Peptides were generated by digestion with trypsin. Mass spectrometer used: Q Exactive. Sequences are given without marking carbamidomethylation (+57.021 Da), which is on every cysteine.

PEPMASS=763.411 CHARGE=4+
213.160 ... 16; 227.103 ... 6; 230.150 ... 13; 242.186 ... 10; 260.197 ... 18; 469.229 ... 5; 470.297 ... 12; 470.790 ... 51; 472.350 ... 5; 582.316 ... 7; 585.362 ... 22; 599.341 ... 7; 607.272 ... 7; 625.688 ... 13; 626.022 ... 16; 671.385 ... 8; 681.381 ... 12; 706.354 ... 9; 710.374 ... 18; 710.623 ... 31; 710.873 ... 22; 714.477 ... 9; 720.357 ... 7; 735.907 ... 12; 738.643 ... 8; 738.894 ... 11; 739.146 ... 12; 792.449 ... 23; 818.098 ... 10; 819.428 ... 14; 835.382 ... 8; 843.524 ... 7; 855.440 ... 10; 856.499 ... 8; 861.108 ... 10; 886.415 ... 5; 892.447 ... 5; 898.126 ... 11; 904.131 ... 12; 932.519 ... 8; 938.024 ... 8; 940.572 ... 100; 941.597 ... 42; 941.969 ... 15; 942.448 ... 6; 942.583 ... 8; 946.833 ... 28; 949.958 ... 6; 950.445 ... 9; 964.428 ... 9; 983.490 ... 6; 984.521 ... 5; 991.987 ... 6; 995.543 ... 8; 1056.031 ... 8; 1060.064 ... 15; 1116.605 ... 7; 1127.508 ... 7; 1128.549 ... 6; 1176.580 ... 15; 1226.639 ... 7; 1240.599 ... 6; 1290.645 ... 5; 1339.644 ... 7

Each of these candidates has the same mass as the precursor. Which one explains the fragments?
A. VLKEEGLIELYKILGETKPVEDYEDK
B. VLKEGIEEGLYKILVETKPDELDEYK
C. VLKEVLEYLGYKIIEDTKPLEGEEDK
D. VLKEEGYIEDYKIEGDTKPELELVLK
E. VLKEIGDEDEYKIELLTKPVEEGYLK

D
For the b and y ions, the match counts are 9 for A, 7 for B, 7 for C, 32 for D and 10 for E.

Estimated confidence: almost certain, 99%
Peak assignments: 213.160: b2+, 227.103: internal PE, 230.150: internal TK, 242.186: y2-H2O+, 260.197: y2+, 469.229: internal PELE, 470.297: b4+, 470.790: y8++, 472.350: y4+, 582.316: b5-NH3+, 585.362: y10++, 599.341: b5+, 625.688: y16+++, 626.022: y16+++ 13C, 671.385: y12++, 681.381: internal PELELV, 710.374: y24++++, 710.623: y24++++ 13C, 710.873: y24++++ 13C2, 714.477: y6+, 735.907: y13++, 738.643: y25++++, 738.894: y25++++ 13C, 739.146: y25++++ 13C2, 792.449: y14++, 818.098: y21+++, 819.428: b7+, 843.524: y7+, 855.440: b14++, 856.499: y15++, 861.108: y22+++, 898.126: b23+++, 904.131: y23+++, 938.024: y16++, 940.572: y8+, 946.833: y24+++, 984.521: y25+++, 991.987: b17++, 995.543: y17++, 1056.031: b18++, 1060.064: y18++, 1116.605: y19++, 1176.580: b10+, 1226.639: y21++, 1339.644: b11+